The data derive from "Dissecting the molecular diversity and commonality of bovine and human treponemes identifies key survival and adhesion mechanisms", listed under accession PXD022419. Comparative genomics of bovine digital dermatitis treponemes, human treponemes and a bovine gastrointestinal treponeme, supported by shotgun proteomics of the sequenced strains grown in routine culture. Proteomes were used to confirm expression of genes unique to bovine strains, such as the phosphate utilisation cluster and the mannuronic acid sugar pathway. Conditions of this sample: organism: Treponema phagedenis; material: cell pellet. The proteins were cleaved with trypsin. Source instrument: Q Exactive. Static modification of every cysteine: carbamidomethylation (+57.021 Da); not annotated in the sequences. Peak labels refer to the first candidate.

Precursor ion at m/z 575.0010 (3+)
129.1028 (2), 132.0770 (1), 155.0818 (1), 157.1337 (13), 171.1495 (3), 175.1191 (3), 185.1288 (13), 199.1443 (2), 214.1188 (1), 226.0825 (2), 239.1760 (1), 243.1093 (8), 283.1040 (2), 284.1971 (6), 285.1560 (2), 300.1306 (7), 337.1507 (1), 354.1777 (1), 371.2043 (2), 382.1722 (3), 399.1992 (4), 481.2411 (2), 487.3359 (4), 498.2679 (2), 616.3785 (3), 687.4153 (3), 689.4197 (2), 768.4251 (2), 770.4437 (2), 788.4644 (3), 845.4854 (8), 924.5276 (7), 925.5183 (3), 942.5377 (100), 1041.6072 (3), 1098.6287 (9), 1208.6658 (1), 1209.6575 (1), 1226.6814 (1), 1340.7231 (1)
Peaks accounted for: [(175.1191, "y1 +R"), (487.3359, "y4 +ALK"), (616.3785, "y5 +E"), (687.4153, "y6 +A"), (788.4644, "y7 +T"), (845.4854, "y8 +G"), (942.5377, "y9 +P"), (1041.6072, "y10 +V"), (1098.6287, "y11 +G"), (1226.6814, "y12 +Q"), (1340.7231, "y13 +N"), (185.1288, "b2 +AI"), (284.1971, "b3 +V"), (924.5276, "y9-H2O"), (925.5183, "y9-NH3"), (1208.6658, "y12-H2O"), (1209.6575, "y12-NH3"), (157.1337, "a2"), (155.0818, "PG internal"), (171.1495, "VV-CO internal"), (199.1443, "VV internal"), (214.1188, "VN internal"), (243.1093, "NQ internal"), (285.1560, "QGV internal"), (300.1306, "NQG internal"), (399.1992, "VNQG internal")]
What it could be:
* AIVVNQGVPGTAEALKR: secure, 99%
PTMs: none | Intensity explained: 90% | Backbone bonds with an ion: 13 of 16 | Source protein: DUF3798 domain-containing protein (FUT82_04205, A0A0B7GZD5) | Location: 107-123 | Stretches of unproven order: A1-I2, A14-K16